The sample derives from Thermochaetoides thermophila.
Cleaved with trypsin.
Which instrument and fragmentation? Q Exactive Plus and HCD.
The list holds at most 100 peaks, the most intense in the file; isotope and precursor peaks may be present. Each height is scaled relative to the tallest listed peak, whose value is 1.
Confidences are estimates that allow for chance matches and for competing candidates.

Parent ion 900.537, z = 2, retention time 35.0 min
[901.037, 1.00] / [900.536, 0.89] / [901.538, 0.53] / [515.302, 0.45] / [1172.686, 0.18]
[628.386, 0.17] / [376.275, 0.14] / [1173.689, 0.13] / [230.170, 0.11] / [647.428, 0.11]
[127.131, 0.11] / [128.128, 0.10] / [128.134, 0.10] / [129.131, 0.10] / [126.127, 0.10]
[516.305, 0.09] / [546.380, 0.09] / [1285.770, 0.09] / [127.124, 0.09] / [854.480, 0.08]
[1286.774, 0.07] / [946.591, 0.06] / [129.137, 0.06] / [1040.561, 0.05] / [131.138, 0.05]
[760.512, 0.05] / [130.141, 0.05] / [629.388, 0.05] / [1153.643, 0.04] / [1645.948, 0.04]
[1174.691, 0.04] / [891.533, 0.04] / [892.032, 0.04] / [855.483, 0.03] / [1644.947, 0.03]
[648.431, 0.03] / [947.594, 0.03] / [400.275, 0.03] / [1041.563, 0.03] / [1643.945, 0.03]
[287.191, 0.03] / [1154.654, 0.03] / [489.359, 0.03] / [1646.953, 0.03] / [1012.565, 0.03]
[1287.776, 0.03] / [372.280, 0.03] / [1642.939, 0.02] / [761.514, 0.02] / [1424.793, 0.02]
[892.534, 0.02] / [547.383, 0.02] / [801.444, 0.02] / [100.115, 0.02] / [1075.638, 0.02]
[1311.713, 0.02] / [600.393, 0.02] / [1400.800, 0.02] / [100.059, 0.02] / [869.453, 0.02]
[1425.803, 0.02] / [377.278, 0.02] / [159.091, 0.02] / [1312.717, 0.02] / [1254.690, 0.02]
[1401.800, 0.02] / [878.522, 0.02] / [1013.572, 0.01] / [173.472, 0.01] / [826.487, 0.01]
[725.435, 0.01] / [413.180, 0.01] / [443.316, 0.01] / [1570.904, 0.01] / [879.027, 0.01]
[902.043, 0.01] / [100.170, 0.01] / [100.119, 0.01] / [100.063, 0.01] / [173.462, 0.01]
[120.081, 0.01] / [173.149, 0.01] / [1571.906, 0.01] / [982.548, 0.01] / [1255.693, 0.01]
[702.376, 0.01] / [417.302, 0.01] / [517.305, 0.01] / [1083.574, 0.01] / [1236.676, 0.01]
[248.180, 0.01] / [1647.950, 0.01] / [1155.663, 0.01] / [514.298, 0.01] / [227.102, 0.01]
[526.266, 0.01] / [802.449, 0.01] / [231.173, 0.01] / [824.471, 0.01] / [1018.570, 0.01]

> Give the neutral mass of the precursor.
It comes to 1799.059 Da, via (m/z − 1.00728) × 2.

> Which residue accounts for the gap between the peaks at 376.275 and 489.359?
Delta = 113.084; match: leucine or isoleucine (L/I) (residue mass 113.084).

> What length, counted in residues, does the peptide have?
It has 12 residues.

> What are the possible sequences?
{"(tmt)-GLDLPEWLTGIK(tmt)": "firm, 99%"}

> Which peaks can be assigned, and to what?
- 376.275: y1
- 489.359: y2
- 546.380: y3
- 647.428: y4
- 760.512: y5
- 946.591: y6
- 1075.638: y7
- 1172.686: y8
- 1285.770: y9
- 1400.800: y10
- 287.191: b1
- 400.275: b2
- 515.302: b3
- 628.386: b4
- 725.435: b5
- 854.480: b6
- 1040.561: b7
- 1153.643: b8
- 1254.690: b9
- 1311.713: b10
- 1424.793: b11
- 1236.676: b9-H2O
- 372.280: a2
- 600.393: a4
- 826.487: a6
- 1012.565: a7
- 891.533: parent-H2O²⁺
- 900.536: parent²⁺
- 227.102: internal PE
- 413.180: internal PEW
- 526.266: internal LPEW
- 159.091: immonium W
- 230.170: intact tag
- 126.127: reporter
- 127.124: reporter
- 127.131: reporter
- 128.128: reporter
- 128.134: reporter
- 129.131: reporter
- 129.137: reporter
- 130.141: reporter
- 131.138: reporter
- 231.173: intact tag M+1
- 377.278: y1 M+1
- 516.305: b3 M+1
- 517.305: b3 M+2
- 547.383: y3 M+1
- 629.388: b4 M+1
- 648.431: y4 M+1
- 761.514: y5 M+1
- 855.483: b6 M+1
- 892.032: parent-H2O²⁺ M+1
- 892.534: parent-H2O²⁺ M+2
- 901.037: parent²⁺ M+1
- 901.538: parent²⁺ M+2
- 902.043: parent²⁺ M+3
- 947.594: y6 M+1
- 1013.572: a7 M+1
- 1041.563: b7 M+1
- 1154.654: b8 M+1
- 1155.663: b8 M+2
- 1173.689: y8 M+1
- 1174.691: y8 M+2
- 1255.693: b9 M+1
- 1286.774: y9 M+1
- 1287.776: y9 M+2
- 1312.717: b10 M+1
- 1401.800: y10 M+1
- 1425.803: b11 M+1

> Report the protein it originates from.
Methyltransferase-like protein (CTHT_0042840, G0SAM8, Chaetomium thermophilum), residues 190 to 201.

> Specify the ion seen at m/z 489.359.
At m/z 489.359 the ion is y2, which denotes the last 2 residues (IK), charge 1+.